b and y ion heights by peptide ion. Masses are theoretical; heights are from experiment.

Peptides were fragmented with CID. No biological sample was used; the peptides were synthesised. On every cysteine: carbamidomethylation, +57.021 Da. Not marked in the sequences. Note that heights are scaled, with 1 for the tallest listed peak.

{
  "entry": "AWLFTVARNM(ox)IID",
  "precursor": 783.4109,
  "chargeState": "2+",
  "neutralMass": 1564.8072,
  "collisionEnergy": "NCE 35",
  "mz": [247.129,258.124,360.213,371.208,473.269,507.248,518.276,524.776,530.290,603.808,619.324,621.291,654.853,660.350,716.892,718.392,747.892,777.392,848.429,945.531,947.498,1048.546,1059.573,1195.614,1206.609,1308.698,1319.693],
  "intensity": [0.05,0.02,0.03,0.05,0.01,0.02,0.03,0.03,0.03,0.46,0.05,0.07,0.03,1.00,0.73,0.16,0.08,0.03,0.22,0.11,0.07,0.08,0.08,0.08,0.09,0.01,0.22],
  "ion": ["y2","b2","y3","b3","b8^2+","y4","b4","y9^2+","b9^2+","b10^2+","b5","y5","y11^2+","b11^2+","b12^2+","b6","y12^2+","y6","y7","b8","y8","y9","b9","y10","b10","y11","b11"]
}

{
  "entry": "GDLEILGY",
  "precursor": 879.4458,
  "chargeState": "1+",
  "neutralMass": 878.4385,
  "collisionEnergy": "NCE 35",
  "mz": [286.140,352.187,415.182,465.271,528.266,594.313,641.350,698.372,707.397,822.424],
  "intensity": [0.03,0.02,0.07,0.06,0.35,0.08,0.96,1.00,0.02,0.01],
  "ion": ["b3","y3","b4","y4","b5","y5","b6","b7","y6","y7"]
}

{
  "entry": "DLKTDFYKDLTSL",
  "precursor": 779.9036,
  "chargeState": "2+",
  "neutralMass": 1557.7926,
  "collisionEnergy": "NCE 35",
  "mz": [229.118,320.182,357.213,433.266,442.213,458.261,493.763,506.261,548.293,563.774,573.288,620.316,665.848,670.840,676.388,714.356,720.356,722.390,839.451,883.420,986.519,1011.515,1101.546,1126.542,1202.594,1239.626,1330.689,1340.673],
  "intensity": [0.01,0.05,0.07,0.04,0.01,0.21,0.01,0.02,0.07,0.04,0.24,0.10,0.78,0.39,0.21,0.42,0.22,1.00,0.25,0.37,0.30,0.20,0.22,0.15,0.51,0.24,0.02,0.10],
  "ion": ["b2","y3","b3","y4","b7^2+","b4","y8^2+","b8^2+","y5","b9^2+","b5","b10^2+","y11^2+","b11^2+","y6","b12^2+","b6","y12^2+","y7","b7","y8","b8","y9","b9","y10","b10","y11","b11"]
}

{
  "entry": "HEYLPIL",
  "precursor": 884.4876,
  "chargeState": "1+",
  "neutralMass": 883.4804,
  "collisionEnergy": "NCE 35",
  "mz": [267.109,342.239,430.172,455.323,543.256,618.386,640.309,753.393],
  "intensity": [0.06,0.11,0.26,0.05,1.00,0.04,0.06,0.35],
  "ion": ["b2","y3","b3","y4","b4","y5","b5","b6"]
}

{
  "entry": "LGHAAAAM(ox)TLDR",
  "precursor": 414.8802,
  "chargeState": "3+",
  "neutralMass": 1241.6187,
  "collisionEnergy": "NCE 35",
  "mz": [175.119,252.642,261.145,290.146,296.664,308.172,326.160,361.679,370.181,379.209,397.197,403.230,420.705,432.716,450.246,468.234,477.247,504.278,521.283,534.761,565.275,592.320,651.313,739.356],
  "intensity": [0.05,0.08,0.03,0.15,0.15,0.07,0.17,0.08,0.72,0.18,0.20,1.00,0.02,0.03,0.07,0.10,0.33,0.62,0.23,0.05,0.03,0.32,0.03,0.03],
  "ion": ["y1","y4^2+","b6^2+","y2","b7^2+","b3","y5^2+","y6^2+","b8^2+","b4","y7^2+","y3","b9^2+","y8^2+","b5","y9^2+","b10^2+","y4","b6","b11^2+","y11^2+","b7","y5","b8"]
}

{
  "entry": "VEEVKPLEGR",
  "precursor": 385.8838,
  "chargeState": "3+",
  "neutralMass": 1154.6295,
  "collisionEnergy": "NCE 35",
  "mz": [229.118,232.140,286.164,350.211,358.161,361.183,399.745,457.229,464.267,528.788,571.320],
  "intensity": [0.44,0.04,0.07,0.08,0.05,0.03,0.12,0.02,1.00,0.91,0.12],
  "ion": ["b2","y2","y5^2+","y6^2+","b3","y3","y7^2+","b4","y8^2+","y9^2+","y5"]
}

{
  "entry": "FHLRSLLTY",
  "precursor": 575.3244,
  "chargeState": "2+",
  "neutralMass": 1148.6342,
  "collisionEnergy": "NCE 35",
  "mz": [182.081,283.129,285.135,377.722,396.213,398.219,433.261,434.264,484.787,501.790,509.297,554.320,641.352,752.430,754.436,865.514,867.520,968.568],
  "intensity": [0.03,0.15,0.15,0.02,0.03,0.06,0.01,0.22,1.00,0.15,0.04,0.12,0.03,0.10,0.15,0.25,0.42,0.08],
  "ion": ["y1","y2","b2","b6^2+","y3","b3","y7^2+","b7^2+","b8^2+","y8^2+","y4","b4","b5","y6","b6","y7","b7","b8"]
}

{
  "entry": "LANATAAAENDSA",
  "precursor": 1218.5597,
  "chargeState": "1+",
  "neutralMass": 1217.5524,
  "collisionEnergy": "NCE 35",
  "mz": [406.157,535.199,542.293,606.237,613.330,677.274,684.367,813.410,849.358,927.453,1034.438,1042.480,1129.512],
  "intensity": [0.03,0.04,0.08,0.08,0.19,0.25,0.27,0.43,0.17,0.37,0.31,1.00,0.74],
  "ion": ["y4","y5","b6","y6","b7","y7","b8","b9","y9","b10","y11","b11","b12"]
}

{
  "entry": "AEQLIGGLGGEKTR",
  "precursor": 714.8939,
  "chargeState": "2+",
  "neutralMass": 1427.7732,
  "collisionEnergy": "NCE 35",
  "mz": [276.167,329.146,380.719,404.262,409.230,437.741,442.230,494.283,533.304,550.825,555.314,590.326,612.335,614.854,647.347,669.357,679.375,760.431,782.441,817.453,839.462,874.474,987.558,1025.526,1100.642,1228.701,1254.669],
  "intensity": [0.02,0.15,0.01,0.05,0.02,0.02,0.19,0.04,0.02,0.06,0.07,0.07,0.02,0.20,0.24,0.04,0.03,0.07,0.04,0.20,0.02,1.00,0.33,0.02,0.10,0.01,0.02],
  "ion": ["y2","b3","y7^2+","y3","y8^2+","y9^2+","b4","y10^2+","y4","y11^2+","b5","y5","b6","y12^2+","y6","b7","y13^2+","y7","b8","y8","b9","y9","y10","b11","y11","y12","b13"]
}

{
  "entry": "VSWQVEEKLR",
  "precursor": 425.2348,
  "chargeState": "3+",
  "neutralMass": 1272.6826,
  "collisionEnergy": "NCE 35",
  "mz": [187.108,273.174,387.229,416.298,451.259,544.298,545.341,587.814,773.452],
  "intensity": [0.14,0.02,0.03,0.02,0.08,0.90,0.78,1.00,0.01],
  "ion": ["b2","y4^2+","y6^2+","y3","y7^2+","y8^2+","y4","y9^2+","y6"]
}

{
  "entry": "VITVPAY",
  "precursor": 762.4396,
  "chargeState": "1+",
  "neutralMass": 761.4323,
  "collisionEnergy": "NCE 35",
  "mz": [253.118,314.207,350.171,413.276,449.239,510.329,550.287,581.366],
  "intensity": [0.02,0.04,1.00,0.17,0.04,0.02,0.04,0.06],
  "ion": ["y2","b3","y3","b4","y4","b5","y5","b6"]
}

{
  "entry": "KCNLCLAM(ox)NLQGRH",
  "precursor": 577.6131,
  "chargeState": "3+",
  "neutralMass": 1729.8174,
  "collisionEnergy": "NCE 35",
  "mz": [249.133,289.133,305.675,312.178,338.649,362.696,369.199,395.191,430.710,436.214,471.732,497.258,504.227,516.260,528.274,561.249,608.290,610.342,617.791,664.832,676.291,681.820,721.853,724.385,788.381,789.375,801.869,860.412,871.420,942.457,1007.447,1121.490,1234.574],
  "intensity": [0.02,0.02,0.03,0.01,0.02,0.03,0.23,0.02,0.02,0.11,0.08,0.45,0.07,0.06,0.07,0.10,0.06,0.16,0.10,0.05,0.08,0.02,0.13,0.19,0.49,0.22,1.00,0.13,0.10,0.04,0.04,0.04,0.01],
  "ion": ["y4^2+","b2","y5^2+","y2","b5^2+","y6^2+","y3","b6^2+","b7^2+","y7^2+","y8^2+","y4","b8^2+","b4","y9^2+","b9^2+","y10^2+","y5","b10^2+","y11^2+","b5","b11^2+","y12^2+","y6","b13^2+","b6","y13^2+","b7","y7","y8","b8","b9","b10"]
}

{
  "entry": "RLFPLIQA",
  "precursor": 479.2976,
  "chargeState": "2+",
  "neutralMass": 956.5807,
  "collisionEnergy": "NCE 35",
  "mz": [218.114,270.192,314.202,331.198,370.745,417.261,434.774,541.334,627.398,688.403,740.482,868.540],
  "intensity": [0.16,0.01,0.02,0.04,0.59,0.15,1.00,0.13,0.18,0.01,0.41,0.01],
  "ion": ["y2","b2","b5^2+","y3","b6^2+","b3","b7^2+","y5","b5","y6","b6","b7"]
}